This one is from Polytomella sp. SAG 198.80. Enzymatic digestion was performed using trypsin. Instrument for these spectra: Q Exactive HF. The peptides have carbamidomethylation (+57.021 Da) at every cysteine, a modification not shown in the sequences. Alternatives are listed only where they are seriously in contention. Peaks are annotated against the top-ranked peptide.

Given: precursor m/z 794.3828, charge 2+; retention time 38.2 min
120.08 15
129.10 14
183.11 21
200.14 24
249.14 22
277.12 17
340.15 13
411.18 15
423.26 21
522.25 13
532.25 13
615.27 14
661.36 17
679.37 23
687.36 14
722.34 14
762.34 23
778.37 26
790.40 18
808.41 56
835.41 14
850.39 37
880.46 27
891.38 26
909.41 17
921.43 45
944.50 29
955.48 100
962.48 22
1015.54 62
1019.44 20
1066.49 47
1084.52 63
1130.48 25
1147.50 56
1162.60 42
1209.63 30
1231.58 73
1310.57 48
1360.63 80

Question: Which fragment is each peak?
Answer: 423.26 y3+ | 679.37 y5+ | 808.41 y6+ | 955.48 y7+ | 1084.52 y8+ | 1231.58 y9+ | 1360.63 y10+ | 129.10 y1-H2O+ | 790.40 y6-H2O+ | 340.15 b3-NH3+ | 615.27 b5-H2O+ | 762.34 b6-H2O+ | 891.38 b7-H2O+ | 1019.44 b8-H2O+ | 1147.50 b9-H2O+ | 1310.57 b10-H2O+ | 200.14 a2+ | 277.12 EF internal | 120.08 immonium F

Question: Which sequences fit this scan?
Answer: QVEFEFEQQYLK, 0.99

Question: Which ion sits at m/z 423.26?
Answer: Identity of m/z 423.26: y3+ - the last 3 residues (YLK), charge 1+.

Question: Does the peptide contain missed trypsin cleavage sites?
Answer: Missed sites: 0.

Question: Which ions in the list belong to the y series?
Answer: y3, y5, y6, y7, y8, y9 and y10.

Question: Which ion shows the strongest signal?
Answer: Assignment for m/z 955.48: y7+, i.e. the last 7 residues (FEQQYLK), charge 1+.